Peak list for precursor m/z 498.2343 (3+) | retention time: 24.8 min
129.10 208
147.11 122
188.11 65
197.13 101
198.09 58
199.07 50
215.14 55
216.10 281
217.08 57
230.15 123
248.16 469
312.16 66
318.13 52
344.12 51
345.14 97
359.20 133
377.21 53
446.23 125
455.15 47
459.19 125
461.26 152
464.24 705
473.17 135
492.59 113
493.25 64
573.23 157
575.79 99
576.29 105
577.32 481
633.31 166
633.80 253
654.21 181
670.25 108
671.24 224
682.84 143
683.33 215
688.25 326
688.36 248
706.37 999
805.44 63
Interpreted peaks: 147.11 y1 +K, 248.16 y2 +T, 377.21 y3 +E, 464.24 y4 +S, 577.32 y5 +I, 706.37 y6 +E, 805.44 y7 +V, 216.10 b2 +NT, 345.14 b3 +E, 459.19 b4 +N, 573.23 b5 +N, 688.25 b6 +D, 129.10 y1-H2O, 230.15 y2-H2O, 359.20 y3-H2O, 446.23 y4-H2O, 688.36 y6-H2O, 198.09 b2-H2O, 199.07 b2-NH3, 670.25 b6-H2O, 671.24 b6-NH3, 188.11 a2, 217.08 internal SE, 318.13 internal SET, 344.12 internal NND, 473.17 internal ENND
Proposed sequence: NTENNDVEISETK
Est. probability: 99%
Runners-up: -
Formula: C59H97N17O28 | Monoisotopic mass: 1491.6689 Da | Mass error: +8.1 ppm | Cleavages seen: 11 of 12 | Protein match: Telomere-associated protein RIF1 (RIF1, Q5UIP0) | Position in protein: 1751-1763 | Taxon: Homo sapiens | Precursor neutral mass: 1491.681 Da | Residues the ladder does not order: N1-T2

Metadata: In terms of species, the sample is from Homo sapiens. Proteolysis: trypsin. The method of fragmentation was HCD.